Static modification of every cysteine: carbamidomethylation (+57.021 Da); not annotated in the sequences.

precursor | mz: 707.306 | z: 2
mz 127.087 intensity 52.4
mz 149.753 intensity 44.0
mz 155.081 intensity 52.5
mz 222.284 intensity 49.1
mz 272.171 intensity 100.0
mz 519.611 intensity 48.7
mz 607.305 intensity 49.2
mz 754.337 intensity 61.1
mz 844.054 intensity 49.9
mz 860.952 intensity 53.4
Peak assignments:
272.171  y(2) +PR
754.337  y(6)
155.081  b(2) +GP
127.087  a(2)
Matches:
1) GPENFDTDEHPR - 90%
Molecular formula: C59H84N18O23 | Calculated mass: 1412.5957 Da | Intensity explained: 47% | Backbone bonds with an ion: 3 of 11 | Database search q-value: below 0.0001 | Residues the ladder does not order: G1-P2, E3-D6, T7-H10, P11-R12

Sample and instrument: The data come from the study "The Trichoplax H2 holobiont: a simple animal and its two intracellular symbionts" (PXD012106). Taxon: Trichoplax sp. H2. Sample conditions: material: whole animals. Digestion was done with trypsin. Fragmentation was carried out by HCD, with Q Exactive as the instrument.